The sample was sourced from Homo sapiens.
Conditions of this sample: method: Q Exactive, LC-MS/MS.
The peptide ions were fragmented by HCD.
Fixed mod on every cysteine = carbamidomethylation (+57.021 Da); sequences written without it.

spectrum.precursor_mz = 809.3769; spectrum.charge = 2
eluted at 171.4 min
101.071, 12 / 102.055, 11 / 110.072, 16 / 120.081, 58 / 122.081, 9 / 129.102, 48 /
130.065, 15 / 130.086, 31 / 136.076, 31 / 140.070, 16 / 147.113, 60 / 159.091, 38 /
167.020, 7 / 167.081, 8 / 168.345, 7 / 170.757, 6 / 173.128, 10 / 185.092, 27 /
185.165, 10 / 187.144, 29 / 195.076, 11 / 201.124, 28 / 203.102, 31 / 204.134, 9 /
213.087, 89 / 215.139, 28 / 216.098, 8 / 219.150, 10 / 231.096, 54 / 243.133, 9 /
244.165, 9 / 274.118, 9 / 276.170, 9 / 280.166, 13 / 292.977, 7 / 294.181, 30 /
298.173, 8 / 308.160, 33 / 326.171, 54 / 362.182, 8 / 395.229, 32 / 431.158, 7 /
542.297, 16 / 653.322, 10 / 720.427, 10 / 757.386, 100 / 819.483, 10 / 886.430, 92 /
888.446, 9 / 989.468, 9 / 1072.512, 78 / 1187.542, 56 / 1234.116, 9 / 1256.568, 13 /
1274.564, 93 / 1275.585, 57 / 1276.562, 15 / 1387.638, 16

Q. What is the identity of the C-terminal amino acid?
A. That is lysine (K).

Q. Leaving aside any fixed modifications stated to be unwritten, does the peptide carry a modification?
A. Negative.

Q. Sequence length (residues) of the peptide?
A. The peptide is 13 residues long.

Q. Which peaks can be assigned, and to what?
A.
y1+ +K 147.113
y2+ +F 294.181
y3+ +T 395.229
y4+ +F 542.297
y6+ +SQ 757.386
y7+ +E 886.430
y8+ +W 1072.512
y9+ +D 1187.542
y10+ +S 1274.564
y11+ +L 1387.638
b2+ +ET 231.096
y1-H2O+ 129.102
y1-NH3+ 130.086
y2-H2O+ 276.170
y5-NH3+ 653.322
y10-H2O+ 1256.568
b2-H2O+ 213.087
b3-H2O+ 326.171
a1+ 102.055
a2+ 203.102
internal LS-CO 173.128
internal TL-CO 187.144
internal LS 201.124
internal TL 215.139
internal SQ 216.098
internal DWE 431.158
Q immonium 101.071
F immonium 120.081
W immonium 159.091

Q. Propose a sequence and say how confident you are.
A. ETLSDWESQFTFK
P(correct): 99%

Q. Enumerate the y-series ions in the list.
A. y1, y2, y3, y4, y6, y7, y8, y9, y10 and y11.

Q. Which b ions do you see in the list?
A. b2.

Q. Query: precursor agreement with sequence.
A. Theoretical m/z = 809.3752, thus error = +2.1 ppm.